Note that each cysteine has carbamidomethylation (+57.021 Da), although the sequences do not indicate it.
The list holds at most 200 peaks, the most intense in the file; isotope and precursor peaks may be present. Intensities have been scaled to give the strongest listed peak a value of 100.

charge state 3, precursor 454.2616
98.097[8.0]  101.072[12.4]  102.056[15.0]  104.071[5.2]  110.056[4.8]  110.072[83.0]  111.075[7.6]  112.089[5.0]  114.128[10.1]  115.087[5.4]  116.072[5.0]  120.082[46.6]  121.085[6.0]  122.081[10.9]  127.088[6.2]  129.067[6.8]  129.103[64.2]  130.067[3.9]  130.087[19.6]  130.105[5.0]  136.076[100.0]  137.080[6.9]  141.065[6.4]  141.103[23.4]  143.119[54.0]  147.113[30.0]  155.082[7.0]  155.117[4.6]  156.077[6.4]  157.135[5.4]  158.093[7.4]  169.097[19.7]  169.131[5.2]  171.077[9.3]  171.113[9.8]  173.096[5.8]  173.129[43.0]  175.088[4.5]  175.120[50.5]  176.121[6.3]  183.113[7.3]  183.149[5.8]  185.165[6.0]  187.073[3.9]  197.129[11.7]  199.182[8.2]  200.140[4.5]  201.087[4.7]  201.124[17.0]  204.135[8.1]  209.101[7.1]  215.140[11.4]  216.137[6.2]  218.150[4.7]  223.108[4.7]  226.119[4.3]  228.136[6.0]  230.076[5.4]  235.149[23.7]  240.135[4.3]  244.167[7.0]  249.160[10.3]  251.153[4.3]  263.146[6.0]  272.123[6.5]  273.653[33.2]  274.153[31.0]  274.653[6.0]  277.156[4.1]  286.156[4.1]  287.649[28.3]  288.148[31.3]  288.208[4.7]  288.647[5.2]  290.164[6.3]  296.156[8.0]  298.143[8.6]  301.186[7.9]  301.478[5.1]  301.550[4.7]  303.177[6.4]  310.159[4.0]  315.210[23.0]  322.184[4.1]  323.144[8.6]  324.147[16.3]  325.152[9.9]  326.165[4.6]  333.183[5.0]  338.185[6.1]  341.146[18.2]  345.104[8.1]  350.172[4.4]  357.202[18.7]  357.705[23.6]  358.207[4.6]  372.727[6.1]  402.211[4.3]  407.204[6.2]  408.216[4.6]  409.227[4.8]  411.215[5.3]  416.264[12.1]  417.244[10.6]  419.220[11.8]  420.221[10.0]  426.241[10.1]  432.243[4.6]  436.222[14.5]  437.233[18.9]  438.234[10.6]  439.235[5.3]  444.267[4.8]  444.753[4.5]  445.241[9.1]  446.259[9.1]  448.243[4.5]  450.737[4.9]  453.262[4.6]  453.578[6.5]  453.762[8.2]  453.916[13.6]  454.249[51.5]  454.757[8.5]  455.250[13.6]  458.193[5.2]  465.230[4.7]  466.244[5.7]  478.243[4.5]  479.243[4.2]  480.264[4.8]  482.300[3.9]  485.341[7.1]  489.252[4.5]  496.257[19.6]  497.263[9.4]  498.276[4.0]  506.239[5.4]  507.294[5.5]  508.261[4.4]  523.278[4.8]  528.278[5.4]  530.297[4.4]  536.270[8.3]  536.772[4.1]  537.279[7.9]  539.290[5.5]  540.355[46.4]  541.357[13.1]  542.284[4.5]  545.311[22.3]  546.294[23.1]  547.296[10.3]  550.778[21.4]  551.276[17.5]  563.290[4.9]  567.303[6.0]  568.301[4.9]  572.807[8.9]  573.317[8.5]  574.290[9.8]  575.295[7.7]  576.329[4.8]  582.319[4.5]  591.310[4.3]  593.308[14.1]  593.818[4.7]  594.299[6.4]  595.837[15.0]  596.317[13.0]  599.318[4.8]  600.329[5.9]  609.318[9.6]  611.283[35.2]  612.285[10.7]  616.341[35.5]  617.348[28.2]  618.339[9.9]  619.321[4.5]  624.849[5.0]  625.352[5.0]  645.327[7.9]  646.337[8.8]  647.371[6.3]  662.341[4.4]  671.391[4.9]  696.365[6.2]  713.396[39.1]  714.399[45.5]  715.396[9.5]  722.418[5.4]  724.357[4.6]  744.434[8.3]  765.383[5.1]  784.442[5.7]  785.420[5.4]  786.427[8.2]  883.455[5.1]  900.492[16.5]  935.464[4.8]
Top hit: AVLK(+14.02)GGPLDGTYR
Certainty: 70%
Alternatives: none of these (prob. 30%)
Observed mass: 1359.763 Da
Explained peaks: 136.076 imm. Y | 143.119 a2+ | 175.120 y1+ | 540.355 b6+ | 611.283 y5+ | 496.257 y4+ | 595.837 y11++ | 541.357 b6+ iso1 | 612.285 y5+ iso1 | 171.113 b2+ | 497.263 y4+ iso1 | 158.093 y1-NH3+ | 137.080 imm. Y iso1 | 176.121 y1+ iso1 | 338.185 y2+ | 539.290 y10++ | 411.215 y7++ | 112.089 imm. R-NH3 | 935.464 y9+ | 724.357 y6+ | 478.243 y4-H2O+ | 530.297 y10-H2O++ | 402.211 y7-H2O++

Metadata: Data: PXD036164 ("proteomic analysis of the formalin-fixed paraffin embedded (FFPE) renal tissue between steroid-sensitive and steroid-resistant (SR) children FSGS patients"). Sample organism: Homo sapiens. Experimental condition: material: kidney biopsy, formalin-fixed paraffin-embedded; clinical group: focal segmental glomerulosclerosis (children). The sample was digested using trypsin. How were the spectra acquired? On Q Exactive HF, using HCD.